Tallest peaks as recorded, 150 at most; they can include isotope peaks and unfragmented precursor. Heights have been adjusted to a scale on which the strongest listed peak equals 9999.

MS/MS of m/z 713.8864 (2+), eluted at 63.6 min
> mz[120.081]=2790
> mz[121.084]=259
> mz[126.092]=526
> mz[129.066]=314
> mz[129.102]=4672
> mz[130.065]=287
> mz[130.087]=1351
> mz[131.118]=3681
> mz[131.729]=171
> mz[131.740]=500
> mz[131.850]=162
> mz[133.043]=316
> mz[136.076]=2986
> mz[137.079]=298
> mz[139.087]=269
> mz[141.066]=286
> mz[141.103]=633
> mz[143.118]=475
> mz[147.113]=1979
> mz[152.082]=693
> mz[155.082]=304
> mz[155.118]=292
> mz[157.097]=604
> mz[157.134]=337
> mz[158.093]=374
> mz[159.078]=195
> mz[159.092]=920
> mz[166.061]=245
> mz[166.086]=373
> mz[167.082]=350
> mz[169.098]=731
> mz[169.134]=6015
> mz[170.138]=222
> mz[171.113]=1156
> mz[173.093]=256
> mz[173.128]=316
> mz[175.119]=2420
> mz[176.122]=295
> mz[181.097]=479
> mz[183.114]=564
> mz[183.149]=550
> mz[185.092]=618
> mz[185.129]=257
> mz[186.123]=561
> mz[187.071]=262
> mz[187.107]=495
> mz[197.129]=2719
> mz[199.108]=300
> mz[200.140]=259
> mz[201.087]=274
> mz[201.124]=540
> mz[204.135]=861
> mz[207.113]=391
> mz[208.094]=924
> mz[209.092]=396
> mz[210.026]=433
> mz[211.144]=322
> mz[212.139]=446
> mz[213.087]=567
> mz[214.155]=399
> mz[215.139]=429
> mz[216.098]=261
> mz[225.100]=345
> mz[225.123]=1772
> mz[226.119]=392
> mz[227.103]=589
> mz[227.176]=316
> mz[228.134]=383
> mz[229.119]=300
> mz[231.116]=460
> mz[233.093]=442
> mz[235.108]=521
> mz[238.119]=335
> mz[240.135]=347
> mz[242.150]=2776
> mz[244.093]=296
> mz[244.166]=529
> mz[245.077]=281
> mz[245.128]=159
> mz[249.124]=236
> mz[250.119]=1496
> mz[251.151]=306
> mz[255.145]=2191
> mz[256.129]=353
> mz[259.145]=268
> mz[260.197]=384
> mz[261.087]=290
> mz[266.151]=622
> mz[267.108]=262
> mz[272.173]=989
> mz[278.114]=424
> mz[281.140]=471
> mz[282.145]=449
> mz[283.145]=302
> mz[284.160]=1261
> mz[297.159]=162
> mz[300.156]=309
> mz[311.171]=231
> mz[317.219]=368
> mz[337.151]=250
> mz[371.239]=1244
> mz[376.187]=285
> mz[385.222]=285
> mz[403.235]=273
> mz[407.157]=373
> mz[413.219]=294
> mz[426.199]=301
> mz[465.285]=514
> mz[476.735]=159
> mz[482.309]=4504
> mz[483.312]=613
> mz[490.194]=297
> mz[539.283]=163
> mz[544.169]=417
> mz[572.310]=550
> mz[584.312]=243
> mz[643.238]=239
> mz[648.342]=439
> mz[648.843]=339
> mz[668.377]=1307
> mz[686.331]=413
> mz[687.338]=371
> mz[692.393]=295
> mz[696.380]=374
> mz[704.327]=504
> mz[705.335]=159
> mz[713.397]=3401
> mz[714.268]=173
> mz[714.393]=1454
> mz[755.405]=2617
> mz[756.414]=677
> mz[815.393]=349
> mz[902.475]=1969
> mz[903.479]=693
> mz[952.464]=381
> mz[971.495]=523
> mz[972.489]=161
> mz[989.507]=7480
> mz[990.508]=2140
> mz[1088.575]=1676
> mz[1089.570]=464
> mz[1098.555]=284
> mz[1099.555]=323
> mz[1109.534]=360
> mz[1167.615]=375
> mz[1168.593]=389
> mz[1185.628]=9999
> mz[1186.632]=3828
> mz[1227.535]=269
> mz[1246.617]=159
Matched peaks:
y(1) +R 175.12
y(2) +P 272.17
y(4) +PL 482.31
y(6) +GE 668.38
y(7) +S 755.41
y(8) +F 902.48
y(9) +S 989.51
y(10) +V 1088.58
y(11) +P 1185.63
b(2) +IQ 242.15
y(1)-NH3 158.09
y(2)-NH3 255.15
y(4)-NH3 465.29
y(9)-H2O 971.50
y(11)-H2O 1167.62
y(11)-NH3 1168.59
y(11)-H2O 2+ 584.31
y(12)-H2O 2+ 648.34
b(2)-NH3 225.12
a(2) 214.16
internal-GE-CO 159.08
internal-VS-H2O 169.10
internal-PV-CO 169.13
internal-PL-CO 183.15
internal-GE 187.07
internal-VS 187.11
internal-PV 197.13
internal-EP-CO 199.11
internal-SF-CO 207.11
internal-EP-H2O 209.09
internal-PL 211.14
internal-QP 226.12
internal-EP 227.10
internal-SF 235.11
internal-PVS-H2O 266.15
internal-PVS 284.16
immonium F 120.08
immonium F M+1 121.08
internal-PV-CO M+1 170.14
y(1) M+1 176.12
y(4) M+1 483.31
y(12)-H2O 2+ M+1 648.84
y(7) M+1 756.41
y(8) M+1 903.48
y(9) M+1 990.51
y(10) M+1 1089.57
y(11) M+1 1186.63
Best hit: IQPVSFSGEPLPR
Match probability: 99%
Alternatives: none
Mods: none; Monoisotopic mass: 1425.7616 Da; Backbone bonds with an ion: 9 of 12; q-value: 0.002

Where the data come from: Proteins were cut into peptides with trypsin. Spectra were acquired by HCD fragmentation; the instrument was Q Exactive.